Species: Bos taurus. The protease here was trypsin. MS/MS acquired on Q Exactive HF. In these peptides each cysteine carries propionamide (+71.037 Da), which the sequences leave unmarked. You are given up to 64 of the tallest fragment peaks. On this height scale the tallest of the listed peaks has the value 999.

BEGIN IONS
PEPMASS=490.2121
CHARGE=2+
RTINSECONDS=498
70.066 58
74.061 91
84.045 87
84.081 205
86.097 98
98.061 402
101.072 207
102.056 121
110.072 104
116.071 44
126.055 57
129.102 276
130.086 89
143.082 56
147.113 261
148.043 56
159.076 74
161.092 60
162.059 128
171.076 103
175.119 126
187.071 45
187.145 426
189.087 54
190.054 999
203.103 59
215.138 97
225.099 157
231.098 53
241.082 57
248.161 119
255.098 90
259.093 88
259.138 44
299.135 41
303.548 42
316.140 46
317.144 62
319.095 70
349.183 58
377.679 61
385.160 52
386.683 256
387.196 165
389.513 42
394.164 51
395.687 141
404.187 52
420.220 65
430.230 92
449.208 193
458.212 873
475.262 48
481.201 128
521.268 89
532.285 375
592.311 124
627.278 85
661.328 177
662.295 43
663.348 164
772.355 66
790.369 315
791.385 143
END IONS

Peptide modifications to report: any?
Yes: acetylation on the N-terminus and oxidation on M1.

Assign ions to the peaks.
b1+ 190.054, precursor-CH4SO++ 458.212, y5+ 532.285, y7+ 790.369, y1-H2O+ 129.102, y1+ 147.113, y7-H2O++ 386.683, imm(K-NH3) 84.081, y6+ 661.328, y7++ 395.687, a1+ 162.059, precursor-H2O++ 481.201, imm(E) 102.056, b2-CH4SO+ 255.098, y1-NH3+ 130.086, imm(E-H2O) 84.045, b2+ 319.095, y7-H2O+ 772.355, y4+ 475.262

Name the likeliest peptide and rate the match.
1. (ac)-M(ox)EEGGRDK: confident, 99%